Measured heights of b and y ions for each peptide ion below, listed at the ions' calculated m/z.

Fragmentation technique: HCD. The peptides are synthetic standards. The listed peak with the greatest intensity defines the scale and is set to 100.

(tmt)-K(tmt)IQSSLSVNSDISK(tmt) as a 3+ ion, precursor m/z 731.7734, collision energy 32
	294.218 (4) b1++
	350.760 (5) b2++
	376.276 (19) y1
	414.789 (14) b3++
	458.305 (13) b4++
	463.308 (52) y2
	501.821 (37) b5++
	558.363 (47) b6++
	576.392 (40) y3
	587.428 (5) b1
	601.879 (100) b7++
	651.413 (34) b8++
	691.419 (25) y4
	700.512 (3) b2
	708.435 (55) b9++
	751.951 (12) b10++
	778.451 (42) y5
	809.464 (60) b11++
	828.571 (3) b3
	866.006 (13) b12++
	892.494 (53) y6
	909.522 (6) b13++
	915.603 (3) b4
	991.562 (14) y7
	1002.635 (5) b5
	1078.594 (20) y8
	1115.719 (8) b6
	1191.678 (3) y9
	1202.751 (9) b7
	1278.710 (3) y10
	1301.819 (3) b8
	1365.742 (3) y11
	1415.862 (2) b9
	1617.921 (2) b11

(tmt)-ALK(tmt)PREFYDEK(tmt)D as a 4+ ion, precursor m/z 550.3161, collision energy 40
	134.045 (6) y1
	301.207 (16) b1
	342.239 (10) b5+++
	385.253 (16) b6+++
	386.278 (77) b3++
	414.291 (10) b2
	434.276 (7) b7+++
	434.805 (3) b4++
	488.631 (5) b8+++
	491.303 (41) y2
	512.855 (3) b5++
	526.973 (100) b9+++
	577.377 (6) b6++
	620.345 (65) y3
	633.352 (7) y11+++
	650.911 (5) b7++
	714.354 (7) y9++
	735.372 (42) y4
	789.956 (41) b9++
	854.477 (15) b10++
	898.436 (15) y5
	1045.504 (5) y6
	1174.547 (4) y7

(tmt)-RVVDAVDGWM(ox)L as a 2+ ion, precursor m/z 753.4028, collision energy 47
	132.102 (5) y1
	279.137 (12) y2
	385.740 (26) b5++
	386.271 (37) b1
	435.274 (11) b6++
	485.340 (8) b2
	492.787 (50) b7++
	521.298 (14) b8++
	584.408 (16) b3
	614.338 (1) b9++
	699.435 (100) b4
	770.472 (24) b5
	869.541 (7) b6
	984.568 (39) b7
	1041.589 (18) b8

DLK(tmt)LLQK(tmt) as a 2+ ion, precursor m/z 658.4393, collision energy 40
	376.276 (80) y1
	504.334 (77) y2
	544.384 (13) y5++
	586.376 (100) b3
	617.418 (74) y3
	699.460 (83) b4
	730.502 (31) y4
	812.544 (60) b5
	940.603 (33) b6

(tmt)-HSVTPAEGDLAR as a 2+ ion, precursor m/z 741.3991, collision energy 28
	175.119 (29) y1
	246.156 (3) y2
	359.240 (100) y3
	367.229 (68) b1
	411.737 (2) b6++
	454.261 (29) b2
	476.258 (3) b7++
	531.289 (35) y5
	553.330 (34) b3
	562.283 (29) b9++
	618.825 (9) b10++
	654.377 (45) b4
	822.467 (5) b6
	828.421 (34) y8
	929.469 (26) y9
	951.510 (18) b7
	1028.537 (13) y10
	1115.569 (45) y11
	1123.558 (34) b9
	1236.642 (1) b10
	1307.679 (8) b11

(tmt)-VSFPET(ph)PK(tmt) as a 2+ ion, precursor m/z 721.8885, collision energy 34
	329.239 (22) b1
	376.276 (13) y1
	416.271 (21) b2
	473.328 (100) y2
	563.339 (33) b3
	660.392 (2) b4
	789.434 (7) b5
	880.438 (3) y5
	1114.538 (2) y7

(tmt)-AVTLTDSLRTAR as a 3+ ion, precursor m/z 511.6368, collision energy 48
	175.119 (60) y1
	246.156 (12) y2
	252.156 (1) y4++
	301.207 (100) b1
	308.698 (3) y5++
	347.204 (27) y3
	352.214 (22) y6++
	400.276 (86) b2
	460.251 (1) y8++
	501.323 (73) b3
	503.305 (2) y4
	567.317 (2) y10++
	614.407 (8) b4
	644.377 (5) b10++
	703.421 (3) y6
	715.455 (1) b5
	830.482 (8) b6
	919.496 (1) y8

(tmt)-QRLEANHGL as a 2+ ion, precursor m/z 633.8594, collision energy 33
	189.123 (3) y2
	326.182 (24) y3
	358.229 (4) b1
	378.732 (5) b4++
	440.225 (3) y4
	471.272 (23) b6++
	511.262 (6) y5
	514.330 (4) b2
	539.801 (100) b7++
	568.312 (81) b8++
	640.305 (3) y6
	753.389 (2) y7
	756.457 (12) b4
	827.494 (7) b5
	941.537 (35) b6

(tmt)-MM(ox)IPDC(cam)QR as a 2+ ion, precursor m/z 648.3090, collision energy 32
	175.119 (27) y1
	303.178 (4) y2
	361.211 (20) b1
	463.208 (100) y3
	508.246 (14) b2
	578.235 (1) y4
	621.330 (29) b3
	675.288 (31) y5
	788.372 (11) y6
	833.410 (36) b5
	935.407 (7) y7
	993.440 (5) b6
	1121.499 (5) b7

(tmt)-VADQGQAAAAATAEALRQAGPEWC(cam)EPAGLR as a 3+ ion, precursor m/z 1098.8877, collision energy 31
	175.119 (17) y1
	329.239 (31) b1
	400.276 (17) b2
	513.314 (41) y5
	515.303 (76) b3
	642.357 (3) y6
	643.361 (10) b4
	700.383 (3) b5
	828.441 (10) b6
	899.478 (10) b7
	905.954 (34) y16++
	912.992 (14) b17++
	970.516 (10) b8
	977.021 (10) b18++
	988.467 (28) y8
	1012.540 (17) b19++
	1041.553 (17) b9
	1056.518 (14) y19++
	1127.555 (10) y21++
	1154.098 (38) b22++
	1163.074 (14) y22++
	1183.627 (7) b11
	1198.592 (10) y23++
	1214.562 (7) y10
	1234.111 (21) y24++
	1247.138 (3) b23++
	1271.584 (14) y11
	1298.140 (10) y25++
	1326.651 (28) y26++
	1327.153 (34) b24++
	1342.621 (10) y12
	1390.680 (100) y27++
	1391.674 (52) b25++
	1470.679 (3) y13
	1475.719 (7) b27++
	1483.712 (38) y29++
	1484.754 (14) b14